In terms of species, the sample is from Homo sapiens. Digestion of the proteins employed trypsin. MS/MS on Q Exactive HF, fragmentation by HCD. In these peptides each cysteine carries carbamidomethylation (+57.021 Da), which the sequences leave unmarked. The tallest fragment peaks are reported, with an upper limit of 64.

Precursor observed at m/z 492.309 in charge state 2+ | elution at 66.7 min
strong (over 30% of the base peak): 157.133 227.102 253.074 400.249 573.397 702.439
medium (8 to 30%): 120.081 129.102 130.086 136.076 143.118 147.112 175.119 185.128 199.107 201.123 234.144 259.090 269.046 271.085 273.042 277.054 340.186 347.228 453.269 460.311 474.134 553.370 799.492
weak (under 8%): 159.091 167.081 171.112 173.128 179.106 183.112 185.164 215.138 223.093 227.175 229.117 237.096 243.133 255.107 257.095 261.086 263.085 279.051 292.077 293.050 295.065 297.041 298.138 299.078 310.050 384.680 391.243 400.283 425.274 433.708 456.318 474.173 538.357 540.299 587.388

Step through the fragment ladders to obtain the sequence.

The precursor sits at m/z 492.309 with charge 2+, so the neutral mass is 982.603 Da.

From a start of water plus a proton (19.018), the y ions read from the C-terminal end:
y1 147.112: +128.094 = K
y2 234.144: +87.032 = S
y3 347.228: +113.084 = L/I
y4 460.311: +113.083 = L/I
y5 573.397: +113.086 = L/I
y6 702.439: +129.042 = E
y7 799.492: +97.053 = P
Taking the last y ion from MH+ leaves 184.12 = a mass that would fit A + L/I

From these steps alone: (184.12 Da)PELLLSK. Each L may be isoleucine.

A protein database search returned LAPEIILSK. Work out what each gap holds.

The gap of 184.12 is LA, calculated 184.121.
Whole peptide: calculated 982.606 Da, measured 982.603.

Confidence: 0.99
Assignments: 157.133 -> a2; 400.249 -> y7²⁺; 227.102 -> int. PE; 702.439 -> y6; 573.397 -> y5; 340.186 -> int. PEI; 185.128 -> b2; 799.492 -> y7; 129.102 -> y1-H2O; 199.107 -> int. PE-CO; 234.144 -> y2; 147.112 -> y1; 460.311 -> y4; 453.269 -> int. PEII; 347.228 -> y3; 130.086 -> y1-NH3; 201.123 -> int. LS; 173.128 -> int. LS-CO; 215.138 -> int. EI-CO; 227.175 -> int. II; 183.112 -> int. LS-H2O; 391.243 -> y7-H2O²⁺; 298.138 -> int. APE; 243.133 -> int. EI